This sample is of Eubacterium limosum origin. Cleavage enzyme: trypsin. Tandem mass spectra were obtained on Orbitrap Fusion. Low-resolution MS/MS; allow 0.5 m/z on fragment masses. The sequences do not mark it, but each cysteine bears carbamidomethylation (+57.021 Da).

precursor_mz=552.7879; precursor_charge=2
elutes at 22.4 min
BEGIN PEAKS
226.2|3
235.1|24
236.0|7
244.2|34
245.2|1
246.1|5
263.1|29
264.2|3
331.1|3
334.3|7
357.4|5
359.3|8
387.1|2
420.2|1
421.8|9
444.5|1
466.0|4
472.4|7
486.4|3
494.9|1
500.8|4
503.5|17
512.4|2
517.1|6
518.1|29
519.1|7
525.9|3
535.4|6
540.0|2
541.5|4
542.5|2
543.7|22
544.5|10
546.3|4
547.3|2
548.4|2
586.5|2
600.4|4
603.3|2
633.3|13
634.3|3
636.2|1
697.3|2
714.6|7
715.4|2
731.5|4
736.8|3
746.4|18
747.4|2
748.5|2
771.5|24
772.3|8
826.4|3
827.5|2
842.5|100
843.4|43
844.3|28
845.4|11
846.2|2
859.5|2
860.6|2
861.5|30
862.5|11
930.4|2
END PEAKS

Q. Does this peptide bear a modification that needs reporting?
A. No modification to report.

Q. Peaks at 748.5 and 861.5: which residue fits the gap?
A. Difference 113.0, in line with leucine or isoleucine (L/I) (residue mass 113.1).

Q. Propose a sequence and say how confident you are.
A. VYAGNNEIPK
Certainty: confident

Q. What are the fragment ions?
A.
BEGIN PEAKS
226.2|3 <y2-H2O>
235.1|24 <a2>
236.0|7 <?>
244.2|34 <y2>
245.2|1 <?>
246.1|5 <?>
263.1|29 <b2>
264.2|3 <?>
331.1|3 <?>
334.3|7 <b3>
357.4|5 <y3>
359.3|8 <?>
387.1|2 <?>
420.2|1 <?>
421.8|9 <y8^2>
444.5|1 <?>
466.0|4 <?>
472.4|7 <?>
486.4|3 <y4>
494.9|1 <?>
500.8|4 <?>
503.5|17 <y9^2>
512.4|2 <?>
517.1|6 <?>
518.1|29 <?>
519.1|7 <?>
525.9|3 <?>
535.4|6 <?>
540.0|2 <?>
541.5|4 <?>
542.5|2 <?>
543.7|22 <p-H2O^2>
544.5|10 <?>
546.3|4 <?>
547.3|2 <?>
548.4|2 <?>
586.5|2 <?>
600.4|4 <y5>
603.3|2 <?>
633.3|13 <?>
634.3|3 <?>
636.2|1 <?>
697.3|2 <y6-NH3>
714.6|7 <?>
715.4|2 <?>
731.5|4 <?>
736.8|3 <?>
746.4|18 <?>
747.4|2 <?>
748.5|2 <b7>
771.5|24 <y7>
772.3|8 <y7 iso1>
826.4|3 <?>
827.5|2 <?>
842.5|100 <y8>
843.4|43 <y8 iso1>
844.3|28 <?>
845.4|11 <?>
846.2|2 <?>
859.5|2 <?>
860.6|2 <?>
861.5|30 <b8>
862.5|11 <b8 iso1>
930.4|2 <?>
END PEAKS

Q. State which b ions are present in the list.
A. b2, b3, b7 and b8.

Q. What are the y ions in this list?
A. y2, y3, y4, y5, y7, y8 and y9.

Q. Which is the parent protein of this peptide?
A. Small ribosomal subunit protein uS8 (rpsH, A0A0U2VHD9), residues 87 to 96.